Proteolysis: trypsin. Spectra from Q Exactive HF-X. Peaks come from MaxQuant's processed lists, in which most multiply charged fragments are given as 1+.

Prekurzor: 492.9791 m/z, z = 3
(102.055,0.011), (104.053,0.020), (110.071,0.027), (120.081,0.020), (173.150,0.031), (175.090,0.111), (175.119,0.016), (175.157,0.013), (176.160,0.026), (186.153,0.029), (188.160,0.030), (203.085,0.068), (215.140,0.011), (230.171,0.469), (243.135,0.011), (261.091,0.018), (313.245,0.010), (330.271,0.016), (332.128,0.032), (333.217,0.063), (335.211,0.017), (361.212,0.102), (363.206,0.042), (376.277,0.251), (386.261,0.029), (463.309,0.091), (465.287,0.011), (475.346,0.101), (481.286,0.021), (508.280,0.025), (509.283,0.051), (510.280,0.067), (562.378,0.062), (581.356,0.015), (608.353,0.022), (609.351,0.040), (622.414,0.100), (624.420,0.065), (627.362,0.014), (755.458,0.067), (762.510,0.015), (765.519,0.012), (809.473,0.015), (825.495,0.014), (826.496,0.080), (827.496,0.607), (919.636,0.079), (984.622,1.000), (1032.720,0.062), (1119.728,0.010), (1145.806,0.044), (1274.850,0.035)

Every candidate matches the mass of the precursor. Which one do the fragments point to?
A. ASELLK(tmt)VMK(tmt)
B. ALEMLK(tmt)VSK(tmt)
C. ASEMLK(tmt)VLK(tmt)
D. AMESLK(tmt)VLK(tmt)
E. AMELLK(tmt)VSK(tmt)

Answer: E
How many b and y ions does each candidate match? 1 for A, 5 for B, 1 for C, 5 for D and 9 for E.

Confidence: secure, 99%
Interpreted peaks:
102.055	imm E
104.053	imm M
175.090	a2
203.085	b2
230.171	whole tag
332.128	b3
376.277	y1
463.309	y2
562.378	y3
919.636	y4
1032.720	y5
1145.806	y6
1274.850	y7